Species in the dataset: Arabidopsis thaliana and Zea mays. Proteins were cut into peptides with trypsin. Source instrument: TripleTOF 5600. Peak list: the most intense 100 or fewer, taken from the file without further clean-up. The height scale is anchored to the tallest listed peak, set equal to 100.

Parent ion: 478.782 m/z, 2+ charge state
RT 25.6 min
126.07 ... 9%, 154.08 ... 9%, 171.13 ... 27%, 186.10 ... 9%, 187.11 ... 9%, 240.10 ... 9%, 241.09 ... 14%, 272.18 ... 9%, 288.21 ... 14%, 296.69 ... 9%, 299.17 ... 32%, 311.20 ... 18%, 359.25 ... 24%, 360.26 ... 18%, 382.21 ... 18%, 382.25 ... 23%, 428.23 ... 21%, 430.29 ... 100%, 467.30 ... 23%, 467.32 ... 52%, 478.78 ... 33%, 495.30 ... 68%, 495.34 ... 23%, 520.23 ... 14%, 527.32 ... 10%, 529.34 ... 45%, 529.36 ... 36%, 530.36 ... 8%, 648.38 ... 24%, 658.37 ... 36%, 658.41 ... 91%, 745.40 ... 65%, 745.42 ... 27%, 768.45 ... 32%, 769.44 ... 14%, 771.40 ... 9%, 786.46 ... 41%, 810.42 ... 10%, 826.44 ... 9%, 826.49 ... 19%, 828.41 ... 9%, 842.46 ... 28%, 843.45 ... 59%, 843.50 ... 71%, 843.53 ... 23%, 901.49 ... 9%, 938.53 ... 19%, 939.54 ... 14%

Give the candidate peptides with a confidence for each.
LGQEVAALR
Confidence: very strong
Not ruled out: none close

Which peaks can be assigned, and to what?
y4+ 430.29
y8+ 843.45
y5+ 529.34
y7+ 786.46
y6+ 658.37
p++ 478.78
y7-H2O+ 768.45
b3+ 299.17
y3+ 359.25
b4+ 428.23
y2+ 288.21
y7-NH3+ 769.44
y8-NH3+ 826.44

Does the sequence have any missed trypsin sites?
There are none.

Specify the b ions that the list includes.
b3 and b4.

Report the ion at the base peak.
m/z 430.29, ion y4+, the last 4 residues (AALR), charge 1+.